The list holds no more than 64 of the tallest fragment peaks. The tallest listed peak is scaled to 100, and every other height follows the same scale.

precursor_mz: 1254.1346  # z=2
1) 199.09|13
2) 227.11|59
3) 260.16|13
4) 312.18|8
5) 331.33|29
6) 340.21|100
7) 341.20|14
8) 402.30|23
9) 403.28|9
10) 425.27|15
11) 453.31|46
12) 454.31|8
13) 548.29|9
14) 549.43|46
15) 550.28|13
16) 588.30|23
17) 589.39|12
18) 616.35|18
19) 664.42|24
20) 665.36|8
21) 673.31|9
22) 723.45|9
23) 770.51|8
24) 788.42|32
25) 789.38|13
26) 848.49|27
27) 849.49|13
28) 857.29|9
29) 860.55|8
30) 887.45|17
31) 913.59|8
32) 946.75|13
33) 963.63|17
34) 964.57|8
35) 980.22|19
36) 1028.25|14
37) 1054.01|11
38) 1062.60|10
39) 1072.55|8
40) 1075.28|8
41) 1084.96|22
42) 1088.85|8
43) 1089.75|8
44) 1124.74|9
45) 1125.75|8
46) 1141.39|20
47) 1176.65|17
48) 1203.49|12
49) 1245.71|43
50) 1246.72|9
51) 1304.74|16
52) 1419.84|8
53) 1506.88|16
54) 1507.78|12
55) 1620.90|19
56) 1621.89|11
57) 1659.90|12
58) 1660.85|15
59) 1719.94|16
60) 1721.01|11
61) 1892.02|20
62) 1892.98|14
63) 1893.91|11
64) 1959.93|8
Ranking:
  PEILYGDVNSDKNVDALDFAALK - high, 99%
Calculated monoisotopic mass: 2506.2591 Da
Mass error: -1.8 ppm
Explained intensity: 83%
Bonds covered: 19 of 22
Precursor neutral mass: 2506.255 Da
Order not shown by the fragments: P1-E2, A16-L17, L22-K23
Peak annotations: 199.09 is a2, 227.11 is b2, 260.16 is y2, 312.18 is a3, 331.33 is y3, 340.21 is b3, 402.30 is y4, 403.28 is y4 iso1, 425.27 is a4, 453.31 is b4, 454.31 is b4 iso1, 549.43 is y5, 550.28 is y5 iso1, 588.30 is a5, 616.35 is b5, 664.42 is y6, 665.36 is y6 iso1, 673.31 is b6, 723.45 is b13++, 770.51 is b7-H2O, 788.42 is b7, 789.38 is b7 iso1, 848.49 is y8, 849.49 is y8 iso1, 860.55 is y16++, 887.45 is b8, 913.59 is b17-H2O++, 946.75 is y18++, 963.63 is y9, 964.57 is y9 iso1, 980.22 is b18++, 1028.25 is y19++, 1062.60 is y10, 1124.74 is b21++, 1141.39 is y21++, 1176.65 is y11, 1203.49 is b11, 1304.74 is y12, 1419.84 is y13, 1506.88 is y14, 1507.78 is y14 iso1, 1620.90 is y15, 1621.89 is y15 iso1, 1659.90 is b15, 1660.85 is b15 iso1, 1719.94 is y16, 1721.01 is y16 iso1, 1892.02 is y18, 1892.98 is y18 iso1

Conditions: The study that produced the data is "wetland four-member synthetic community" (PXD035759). The sample: organism: Ruminiclostridium cellulolyticum + Desulfovibrio vulgaris + Methanospirillum hungatei + Methanosaeta concilii; strain: H10 + Hildenborough + JF-1 + GP6; material: cells (quad-culture cell pellet); medium: modified VM medium with 10 g/L cellulose. Cleaved with trypsin. Run on LTQ Orbitrap Elite, fragmented with HCD. Low-resolution MS/MS; allow 0.5 m/z on fragment masses.